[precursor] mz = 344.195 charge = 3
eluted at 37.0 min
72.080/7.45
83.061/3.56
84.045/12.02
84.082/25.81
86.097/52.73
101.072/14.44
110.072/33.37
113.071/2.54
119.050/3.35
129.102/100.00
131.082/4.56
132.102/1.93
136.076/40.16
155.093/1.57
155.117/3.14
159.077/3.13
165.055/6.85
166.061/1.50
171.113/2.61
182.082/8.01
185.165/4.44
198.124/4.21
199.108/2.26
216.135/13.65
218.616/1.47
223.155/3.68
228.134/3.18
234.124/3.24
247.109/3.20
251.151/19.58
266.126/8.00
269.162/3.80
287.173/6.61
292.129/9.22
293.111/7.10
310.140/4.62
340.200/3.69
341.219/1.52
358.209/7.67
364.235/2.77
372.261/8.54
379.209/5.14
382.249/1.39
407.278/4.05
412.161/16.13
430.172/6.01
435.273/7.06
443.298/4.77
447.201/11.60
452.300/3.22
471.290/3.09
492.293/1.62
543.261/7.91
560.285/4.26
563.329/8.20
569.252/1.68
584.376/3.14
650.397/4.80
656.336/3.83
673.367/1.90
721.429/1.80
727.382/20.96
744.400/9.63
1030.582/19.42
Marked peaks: {"y1": 182.082, "y2": 310.140, "y3": 447.201, "y4": 560.285, "y5": 673.367, "y6": 744.400, "b2": 159.077, "b3": 287.173, "b4": 358.209, "b5": 471.290, "b6": 584.376, "b7": 721.429, "y2-H2O": 292.129, "y2-NH3": 293.111, "y3-NH3": 430.172, "y4-NH3": 543.261, "y5-NH3": 656.336, "y6-NH3": 727.382, "b3-H2O": 269.162, "b4-H2O": 340.200, "a2": 131.082, "a5": 443.298, "int SK-H2O": 198.124, "int SK": 216.135, "int LH-CO": 223.155, "int LH": 251.151, "int HQ": 266.126, "int LLH": 364.235, "int LHQ": 379.209, "int ALLH": 435.273, "int LLHQ": 492.293, "imm(Q-NH3)": 84.045, "imm(K-NH3)": 84.082, "imm(L/I)": 86.097, "imm(Q)": 101.072, "imm(H)": 110.072, "imm(Y)": 136.076}
Call: ASKALLHQY [99%]
Modified residues: none; Chemical formula: C47H75N13O13; Calculated mass: 1029.5607 Da; Explained intensity: 63%; Bond coverage: 7 of 8; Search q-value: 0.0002; Measured neutral mass: 1029.563 Da; Order taken from the database: A1-S2

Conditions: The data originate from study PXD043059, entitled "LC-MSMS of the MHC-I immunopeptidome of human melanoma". Sample from Homo sapiens. The sample: extract: MHC class I immunoprecipitated peptides. Enzyme field: none; sample not digested. Instrument used: orbitrap.